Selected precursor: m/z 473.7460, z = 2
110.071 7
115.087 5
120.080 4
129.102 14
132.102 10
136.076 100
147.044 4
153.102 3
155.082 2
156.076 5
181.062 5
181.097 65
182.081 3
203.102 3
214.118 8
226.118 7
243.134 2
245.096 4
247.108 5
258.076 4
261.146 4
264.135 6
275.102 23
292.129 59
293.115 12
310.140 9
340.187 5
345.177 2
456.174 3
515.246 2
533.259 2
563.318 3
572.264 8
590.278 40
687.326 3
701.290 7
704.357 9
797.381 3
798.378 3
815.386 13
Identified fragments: y_1 = 132.102; y_2-NH3 = 243.134; y_3-NH3 = 340.187; b_3 = 345.177; b_5-H2O = 515.246; b_5 = 533.259; b_6-H2O = 572.264; b_6 = 590.278; b_7 = 687.326; b_8-H2O = 797.381; b_8-H2O iso1 = 798.378; b_8 = 815.386
Putative peptide: KSETSGPQI (99%)
PTMs: none
Calculated mass: 945.4767 Da
Explained intensity: 20%
Backbone bonds with an ion: 5 of 8
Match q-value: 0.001
Protein: Nuclear migration protein nudC (NUDC, Q9Y266)
Protein positions: 96-104
Taxon: Homo sapiens
Precursor neutral mass: 945.477 Da
Stretches of unproven order: K1-E3, T4-S5

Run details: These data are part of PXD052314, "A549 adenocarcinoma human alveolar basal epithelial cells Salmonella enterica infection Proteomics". The study covers Escherichia coli and Homo sapiens. The study asks whether proteasome-derived peptides act as antimicrobial defense peptides and how proteasome composition changes during bacterial infection. A549 lung epithelial cells were infected with Salmonella enterica for 1 or 4 hours in triplicate and analysed by whole-cell shotgun proteomics, peptidomics of proteasome-derived peptides (MAPP) and proteasome pull-down proteomics. The sample: strain: A549; material: cells. Protease digestion: not performed. Instrument: Orbitrap Exploris 480, HCD.